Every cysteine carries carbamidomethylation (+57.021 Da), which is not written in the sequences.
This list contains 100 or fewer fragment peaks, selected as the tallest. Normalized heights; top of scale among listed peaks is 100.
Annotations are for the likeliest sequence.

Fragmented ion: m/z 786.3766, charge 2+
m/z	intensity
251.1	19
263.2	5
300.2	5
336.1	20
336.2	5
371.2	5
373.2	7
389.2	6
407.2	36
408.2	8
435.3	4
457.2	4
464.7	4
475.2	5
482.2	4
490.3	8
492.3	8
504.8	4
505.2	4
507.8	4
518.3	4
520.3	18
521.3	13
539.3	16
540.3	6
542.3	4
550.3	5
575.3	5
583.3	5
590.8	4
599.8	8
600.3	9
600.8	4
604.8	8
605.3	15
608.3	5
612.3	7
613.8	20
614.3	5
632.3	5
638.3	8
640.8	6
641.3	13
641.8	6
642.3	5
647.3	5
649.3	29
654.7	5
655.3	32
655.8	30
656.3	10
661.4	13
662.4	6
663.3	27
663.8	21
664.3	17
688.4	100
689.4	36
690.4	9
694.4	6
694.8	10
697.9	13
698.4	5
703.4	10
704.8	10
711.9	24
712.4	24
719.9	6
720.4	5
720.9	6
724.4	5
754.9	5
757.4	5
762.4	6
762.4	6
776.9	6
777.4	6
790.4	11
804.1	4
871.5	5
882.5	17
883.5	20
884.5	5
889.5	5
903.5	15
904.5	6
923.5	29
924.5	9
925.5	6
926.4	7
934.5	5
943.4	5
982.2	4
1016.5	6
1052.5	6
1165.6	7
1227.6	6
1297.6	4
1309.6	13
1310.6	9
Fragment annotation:
b4: 407.2
b12^2+: 655.3
y8: 923.5
b6: 649.3
b13^2+: 711.9
b8: 883.5
b3: 336.1
a2: 251.1
b5: 520.3
b12: 1309.6
b12 isotope: 1310.6
y8 isotope: 924.5
a5: 492.3
y12-H2O^2+: 638.3
b4 isotope: 408.2
y10: 1165.6
y3-H2O: 373.2
y9: 1052.5
b4-H2O: 389.2
y2: 263.2
b8 isotope: 884.5
Peptide call: DYGALEPHINAQIM, probability 0.99
Mods: none; Chemical formula: C69H106N18O22S; Backbone bonds with an ion: 7 of 13; Protein match: Superoxide dismutase [Mn], mitochondrial (SOD2, P04179); Taxon: Homo sapiens; Neutral mass: 1570.739 Da

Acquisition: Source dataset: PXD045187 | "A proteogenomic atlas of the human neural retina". Material from Homo sapiens was analysed. Proteogenomic atlas of the healthy human neural retina, combining long-read RNA sequencing, whole-genome sequencing and shotgun proteomics to find novel transcript and protein isoforms. Neural retina from three donors without visual impairment was digested with several proteases to maximise coverage and searched against a custom database of predicted novel open reading frames. Recorded for this sample: material: neural retina; clinical group: healthy (no visual impairment). The proteins had been digested by chymotrypsin. Analysis was carried out on timsTOF Pro 2. Low-resolution MS/MS; allow 0.5 m/z on fragment masses.